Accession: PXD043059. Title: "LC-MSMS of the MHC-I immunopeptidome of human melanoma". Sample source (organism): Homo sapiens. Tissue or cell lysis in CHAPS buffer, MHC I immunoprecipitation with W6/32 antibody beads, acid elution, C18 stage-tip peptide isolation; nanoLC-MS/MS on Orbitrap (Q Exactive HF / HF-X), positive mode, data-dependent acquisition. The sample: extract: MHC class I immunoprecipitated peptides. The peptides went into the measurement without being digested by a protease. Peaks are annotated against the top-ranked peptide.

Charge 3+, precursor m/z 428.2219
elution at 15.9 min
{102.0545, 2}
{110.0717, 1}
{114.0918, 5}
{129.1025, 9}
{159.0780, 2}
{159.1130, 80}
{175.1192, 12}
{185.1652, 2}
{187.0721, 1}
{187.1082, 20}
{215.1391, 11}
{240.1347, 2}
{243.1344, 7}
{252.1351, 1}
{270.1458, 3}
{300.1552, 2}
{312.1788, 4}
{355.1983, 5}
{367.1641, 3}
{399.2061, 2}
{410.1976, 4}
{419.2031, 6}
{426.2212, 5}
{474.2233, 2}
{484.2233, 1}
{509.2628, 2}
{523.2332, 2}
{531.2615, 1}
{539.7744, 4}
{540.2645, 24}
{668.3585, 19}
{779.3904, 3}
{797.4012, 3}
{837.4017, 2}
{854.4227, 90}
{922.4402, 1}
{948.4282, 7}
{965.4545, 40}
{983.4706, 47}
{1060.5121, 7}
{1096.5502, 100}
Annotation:
175.12 y1 +R
312.18 y2 +H
426.22 y3 +N
540.26 y4 +N
668.36 y5 +K
797.40 y6 +E
399.21 y6(2+)
854.42 y7 +G
983.47 y8 +E
1096.55 y9 +L
187.11 b2 +SV
523.23 y4-NH3
779.39 y6-H2O
837.40 y7-NH3
419.20 y7-NH3(2+)
965.45 y8-H2O
539.77 y9-H2O(2+)
159.11 a2
159.08 int(EG-CO)
187.07 int(EG)
215.14 int(LE-CO)
243.13 int(LE)
300.16 int(LEG)
102.05 imm E
110.07 imm H
Best candidate: SVLEGEKNNHR - confident, 99%
Molecular formula: C52H87N19O19; Error: +1.0 ppm; Explained intensity: 90%; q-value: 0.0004; Protein's organism: Homo sapiens; Measured neutral mass: 1281.644 Da; Order not shown by the fragments: S1-V2